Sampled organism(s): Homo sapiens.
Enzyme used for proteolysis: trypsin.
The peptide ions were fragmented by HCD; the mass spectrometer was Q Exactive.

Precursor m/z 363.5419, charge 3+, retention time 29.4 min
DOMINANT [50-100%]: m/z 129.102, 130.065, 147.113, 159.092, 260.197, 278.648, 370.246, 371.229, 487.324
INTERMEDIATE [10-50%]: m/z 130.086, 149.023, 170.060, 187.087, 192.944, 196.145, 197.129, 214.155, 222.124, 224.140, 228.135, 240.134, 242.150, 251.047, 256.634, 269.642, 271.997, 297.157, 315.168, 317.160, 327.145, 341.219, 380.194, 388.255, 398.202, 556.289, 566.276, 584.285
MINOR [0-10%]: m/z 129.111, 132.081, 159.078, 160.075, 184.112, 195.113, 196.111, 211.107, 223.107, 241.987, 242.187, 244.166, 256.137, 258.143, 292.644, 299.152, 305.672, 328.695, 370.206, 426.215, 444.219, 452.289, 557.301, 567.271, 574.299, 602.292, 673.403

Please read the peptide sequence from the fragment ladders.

The precursor, m/z 363.5419 with charge state 3+, has neutral mass 1087.604 Da.

y ladder, read from the C-terminal end, beginning with water plus a proton (19.018):
y1 147.113: +128.095 = K
y2 260.197: +113.084 = L/I
y3 388.255: +128.058 = Q
y4 487.324: +99.069 = V
y5 673.403: +186.079 = W
The whole peptide (MH+) lies 415.21 above the last y ion, matching an open gap

b series | from N-terminus | start H+ (1.007):
b2 258.143: +257.136 = tentatively A + W, or E + K, or R + T, order unknown
b3 315.168: +57.025 = G
b5 602.292: +287.124 = tentatively M + R, or T + W, order unknown

Given the precursor mass, the b ion at 315.168 and the y ion at 673.403 break bonds that are 101.05 apart: T

So far the sequence reads <gap 257.136>GTWVQLK, with masses in place of the unread parts. Any L could be I.

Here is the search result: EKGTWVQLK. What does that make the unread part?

Gap 257.136 -> EK (257.138)
Total: 1087.603 Da calculated, 1087.604 Da from the precursor.

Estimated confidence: confident
Ions assigned: 129.102 (y1-H2O); 130.086 (y1-NH3); 147.113 (y1); 159.078 (int. GT); 159.092 (W immonium); 214.155 (int. QL-CO); 228.135 (int. VQ); 240.134 (b2-H2O); 242.150 (int. QL); 242.187 (y2-H2O); 244.166 (y4++); 258.143 (b2); 260.197 (y2); 292.644 (b5-H2O++); 297.157 (b3-H2O); 315.168 (b3); 328.695 (y5-NH3++); 341.219 (int. VQL); 370.246 (y3-H2O); 371.229 (y3-NH3); 388.255 (y3); 398.202 (b4-H2O); 487.324 (y4); 574.299 (a5); 584.285 (b5-H2O); 602.292 (b5); 673.403 (y5)